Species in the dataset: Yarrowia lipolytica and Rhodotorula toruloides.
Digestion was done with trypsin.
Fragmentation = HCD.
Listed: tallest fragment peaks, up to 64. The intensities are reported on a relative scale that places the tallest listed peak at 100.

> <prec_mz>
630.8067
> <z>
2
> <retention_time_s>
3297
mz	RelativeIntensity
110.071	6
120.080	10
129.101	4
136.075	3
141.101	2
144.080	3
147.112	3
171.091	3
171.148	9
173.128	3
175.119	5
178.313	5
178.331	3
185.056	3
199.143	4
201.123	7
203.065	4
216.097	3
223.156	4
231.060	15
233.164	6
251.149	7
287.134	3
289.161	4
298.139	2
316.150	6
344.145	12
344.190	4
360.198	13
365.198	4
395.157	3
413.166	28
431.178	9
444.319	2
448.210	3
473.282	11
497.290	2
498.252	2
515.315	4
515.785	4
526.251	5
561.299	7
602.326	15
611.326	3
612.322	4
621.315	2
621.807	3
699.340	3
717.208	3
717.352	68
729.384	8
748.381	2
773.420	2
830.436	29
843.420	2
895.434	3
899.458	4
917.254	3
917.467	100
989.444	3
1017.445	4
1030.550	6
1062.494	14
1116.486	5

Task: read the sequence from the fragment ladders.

The precursor appears at m/z 630.8067 with charge 2+; its neutral mass is 1259.599 Da.

y fragments, read from the C-terminus, starting with one water and one proton (19.018):
y1 175.119: +156.101 = R
y2 289.161: +114.042 = N
y3 360.198: +71.037 = A
y4 473.282: +113.084 = L/I
y5 602.326: +129.044 = E
y6 717.352: +115.026 = D
y7 830.436: +113.084 = L/I
y8 917.467: +87.031 = S
y9 1030.550: +113.083 = L/I
Taking the last y ion from MH+ leaves 230.06 = possibly D + D

b series, N-terminal end first, starting from the mass of a proton (1.007):
b2 231.060: +230.053 = possibly D + D
b3 344.145: +113.085 = L/I
b4 431.178: +87.033 = S

Putting the steps together: <gap 230.053>LSLDELANR. This is not a full sequence. Each L may be isoleucine.

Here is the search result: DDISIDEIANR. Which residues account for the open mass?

230.053 Da is DD, whose residues add up to 230.054.
Peptide mass: 1259.599 Da (calculated).

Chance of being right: 99%
Assigned peaks:
173.128 → internal-IS-CO
175.119 → y_1
201.123 → internal-IS
203.065 → a_2
231.060 → b_2
289.161 → y_2
316.150 → a_3
344.145 → b_3
360.198 → y_3
413.166 → b_4-H2O
431.178 → b_4
473.282 → y_4
526.251 → b_5-H2O
602.326 → y_5
699.340 → y_6-H2O
717.352 → y_6
830.436 → y_7
899.458 → y_8-H2O
917.467 → y_8
1030.550 → y_9